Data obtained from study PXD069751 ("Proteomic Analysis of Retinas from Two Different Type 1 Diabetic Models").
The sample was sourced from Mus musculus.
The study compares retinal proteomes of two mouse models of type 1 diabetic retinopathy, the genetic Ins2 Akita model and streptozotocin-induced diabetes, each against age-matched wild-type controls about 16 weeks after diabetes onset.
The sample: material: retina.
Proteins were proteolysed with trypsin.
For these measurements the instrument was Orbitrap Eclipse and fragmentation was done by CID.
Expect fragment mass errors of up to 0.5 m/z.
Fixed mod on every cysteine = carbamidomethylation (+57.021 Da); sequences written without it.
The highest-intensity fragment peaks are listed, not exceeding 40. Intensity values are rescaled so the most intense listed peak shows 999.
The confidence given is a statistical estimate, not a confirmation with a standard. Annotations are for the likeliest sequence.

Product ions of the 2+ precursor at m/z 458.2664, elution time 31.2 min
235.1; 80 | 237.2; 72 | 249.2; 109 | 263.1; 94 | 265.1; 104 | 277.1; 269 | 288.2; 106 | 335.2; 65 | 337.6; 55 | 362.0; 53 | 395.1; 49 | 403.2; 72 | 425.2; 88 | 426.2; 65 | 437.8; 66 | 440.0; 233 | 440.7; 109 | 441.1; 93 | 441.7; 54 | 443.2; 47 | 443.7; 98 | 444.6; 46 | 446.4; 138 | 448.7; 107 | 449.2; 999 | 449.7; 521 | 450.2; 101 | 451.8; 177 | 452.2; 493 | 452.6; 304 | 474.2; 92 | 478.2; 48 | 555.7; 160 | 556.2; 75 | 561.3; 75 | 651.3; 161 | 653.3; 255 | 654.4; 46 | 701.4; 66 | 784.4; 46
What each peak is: 288.2 y2 or b3, 449.2 precursor-H2O++, 474.2 y4
Peptide call: SSIPGVSIR
Confidence: 40%
Other candidates: QILSADLR (30%)
Different peptides fit this precursor.
Precursor neutral mass: 914.518 Da